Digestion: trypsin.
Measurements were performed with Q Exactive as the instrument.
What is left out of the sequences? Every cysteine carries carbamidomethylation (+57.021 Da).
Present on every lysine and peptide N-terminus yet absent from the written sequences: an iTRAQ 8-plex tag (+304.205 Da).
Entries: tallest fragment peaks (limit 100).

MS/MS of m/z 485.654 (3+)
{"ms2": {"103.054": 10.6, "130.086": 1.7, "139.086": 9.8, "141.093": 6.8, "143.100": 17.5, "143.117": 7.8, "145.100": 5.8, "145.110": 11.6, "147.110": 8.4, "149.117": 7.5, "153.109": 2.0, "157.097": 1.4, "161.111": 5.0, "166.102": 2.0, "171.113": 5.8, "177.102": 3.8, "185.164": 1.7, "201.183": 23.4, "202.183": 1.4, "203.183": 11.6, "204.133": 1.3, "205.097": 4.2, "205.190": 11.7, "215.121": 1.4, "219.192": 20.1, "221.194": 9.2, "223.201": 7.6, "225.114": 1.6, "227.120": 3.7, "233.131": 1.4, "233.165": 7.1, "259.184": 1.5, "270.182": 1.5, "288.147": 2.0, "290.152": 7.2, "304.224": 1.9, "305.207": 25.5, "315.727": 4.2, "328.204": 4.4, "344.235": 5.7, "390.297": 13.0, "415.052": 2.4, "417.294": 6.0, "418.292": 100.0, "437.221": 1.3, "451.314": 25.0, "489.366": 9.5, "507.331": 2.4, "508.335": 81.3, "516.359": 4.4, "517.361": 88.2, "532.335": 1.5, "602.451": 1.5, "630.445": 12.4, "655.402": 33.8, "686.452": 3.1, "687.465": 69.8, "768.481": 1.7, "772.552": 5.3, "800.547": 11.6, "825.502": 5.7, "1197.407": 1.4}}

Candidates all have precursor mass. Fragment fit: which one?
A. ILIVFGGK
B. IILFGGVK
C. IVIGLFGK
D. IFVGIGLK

C fits best. How many b and y ions match? 3 for A, 2 for B, 11 for C and 2 for D.

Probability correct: 99%
Assignments: 418.292 -> b1, 517.361 -> b2, 508.335 -> y2, 687.465 -> b4, 655.402 -> y3, 451.314 -> y1, 390.297 -> a1, 630.445 -> b3, 800.547 -> b5, 489.366 -> a2, 143.117 -> int. IG-CO, 171.113 -> int. IG, 825.502 -> y5, 772.552 -> a5, 328.204 -> y3 2+, 205.097 -> int. FG, 177.102 -> int. FG-CO, 768.481 -> y4, 602.451 -> a3